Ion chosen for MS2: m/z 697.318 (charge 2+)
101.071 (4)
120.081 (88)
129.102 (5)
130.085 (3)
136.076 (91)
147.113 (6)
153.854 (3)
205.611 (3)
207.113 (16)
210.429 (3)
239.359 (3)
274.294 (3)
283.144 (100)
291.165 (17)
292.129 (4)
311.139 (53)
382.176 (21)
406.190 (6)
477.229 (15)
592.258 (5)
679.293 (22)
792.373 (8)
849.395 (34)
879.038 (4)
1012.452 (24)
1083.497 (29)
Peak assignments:
147.113,y1
291.165,y3
406.190,y4
477.229,y5
592.258,y6
679.293,y7
792.373,y8
849.395,y9
1012.452,y10
1083.497,y11
311.139,b2
382.176,b3
129.102,y1-18
130.085,y1-17
283.144,a2
292.129,int AYG
120.081,imm. F
136.076,imm. Y
ID: FYAYGISDADGSK [0.99]
Modifications: none
Molecular formula: C63H88N14O22
Calculated mass: 1392.6198 Da
Explained intensity: 93%
Backbone bonds with an ion: 10 of 12
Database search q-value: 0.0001

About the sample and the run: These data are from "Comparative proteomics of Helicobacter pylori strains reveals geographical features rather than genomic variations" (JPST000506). Protein cleavage by trypsin.